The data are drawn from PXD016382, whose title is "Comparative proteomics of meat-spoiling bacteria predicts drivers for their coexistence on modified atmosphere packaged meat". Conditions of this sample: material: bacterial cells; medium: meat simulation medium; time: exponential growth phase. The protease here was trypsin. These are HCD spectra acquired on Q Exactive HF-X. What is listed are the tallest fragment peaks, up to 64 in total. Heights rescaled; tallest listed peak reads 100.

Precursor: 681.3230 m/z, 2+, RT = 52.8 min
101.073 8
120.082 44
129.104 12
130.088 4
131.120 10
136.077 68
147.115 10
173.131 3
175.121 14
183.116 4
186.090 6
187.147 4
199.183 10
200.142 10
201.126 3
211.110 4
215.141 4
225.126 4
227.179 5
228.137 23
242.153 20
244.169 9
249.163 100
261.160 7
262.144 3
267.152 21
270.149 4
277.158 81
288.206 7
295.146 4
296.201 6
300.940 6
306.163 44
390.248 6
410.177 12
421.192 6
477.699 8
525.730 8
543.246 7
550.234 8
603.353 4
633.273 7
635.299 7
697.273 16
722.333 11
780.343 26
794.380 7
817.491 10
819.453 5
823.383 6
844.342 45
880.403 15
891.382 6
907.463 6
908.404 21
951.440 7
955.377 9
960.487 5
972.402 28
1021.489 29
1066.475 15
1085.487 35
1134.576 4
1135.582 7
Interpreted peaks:
| m/z | ion |
|---|---|
| 101.07 | Imm-Q |
| 120.08 | Imm-F |
| 136.08 | Imm-Y |
| 175.12 | y1 |
| 199.18 | internal LL-CO |
| 227.18 | internal LL |
| 242.15 | internal LQ |
| 249.16 | a2 |
| 277.16 | b2 |
| 306.16 | y2 |
| 390.25 | b3 |
| 421.19 | y3 |
| 477.70 | y7-H2O²⁺ |
| 543.25 | y8²⁺ |
| 550.23 | y4 |
| 633.27 | y5-CH4SO |
| 697.27 | y5 |
| 780.34 | y6-CH4SO |
| 844.34 | y6 |
| 908.40 | y7-CH4SO |
| 955.38 | y7-NH3 |
| 972.40 | y7 |
| 1021.49 | y8-CH4SO |
| 1085.49 | y8 |
| 1134.58 | y9-CH4SO |
ID: YLLQFM(ox)EDMR (prob. 0.99)
Modified residues: oxidation on M6
Molecular formula: C60H92N14O18S2
Calculated mass: 1360.6155 Da
Error: +11.7 ppm
Matched intensity: 68%
Bonds covered: 8 of 9
Neutral mass: 1360.631 Da
Order not fixed by the main ion series: Y1-L2